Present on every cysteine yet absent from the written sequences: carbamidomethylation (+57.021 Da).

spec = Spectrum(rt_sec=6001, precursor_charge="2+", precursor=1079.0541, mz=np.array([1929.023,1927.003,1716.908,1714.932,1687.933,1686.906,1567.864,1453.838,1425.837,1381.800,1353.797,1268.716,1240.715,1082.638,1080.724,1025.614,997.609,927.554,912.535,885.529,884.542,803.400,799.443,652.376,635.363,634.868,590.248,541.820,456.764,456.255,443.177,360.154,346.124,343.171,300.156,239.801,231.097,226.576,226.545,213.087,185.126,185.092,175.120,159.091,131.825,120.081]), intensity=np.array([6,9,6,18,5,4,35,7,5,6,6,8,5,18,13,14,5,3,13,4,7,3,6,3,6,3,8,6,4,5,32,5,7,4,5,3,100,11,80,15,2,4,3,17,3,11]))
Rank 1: RGELPVFILGWLADFPDPD
Assignment confidence: almost certain, 99%
Modifications: none | Chemical formula: C103H149N23O28 | Calculated monoisotopic mass: 2156.0942 Da | Intensity explained: 66% | Bond coverage: 13 of 18 | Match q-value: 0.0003 | Observed mass: 2156.094 Da | Peptide ends: one end was not made by the enzyme | Residues the ladder does not order: R1-E3, P5-V6, A13-D14, P18-D19
Marked peaks:
120.081: Imm-F
159.091: Imm-W
213.087: y2-H2O
231.097: y2
300.156: internal GEL
343.171: b3
346.124: y3
360.154: internal DFP
443.177: y4
456.255: b4
541.820: b10++
590.248: y5
634.868: b11++
652.376: b6
799.443: b7
912.535: b8
1025.614: b9
1082.638: b10
1240.715: a11
1268.716: b11
1353.797: a12
1381.800: b12
1567.864: b14
1714.932: b15
1927.003: b17

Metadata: Sampled organism(s): Fervidobacterium changbaicum. Recorded for this sample: strain: CBS-1; genome: CP026721. enzyme=trypsin. Spectra from Orbitrap Exploris 480.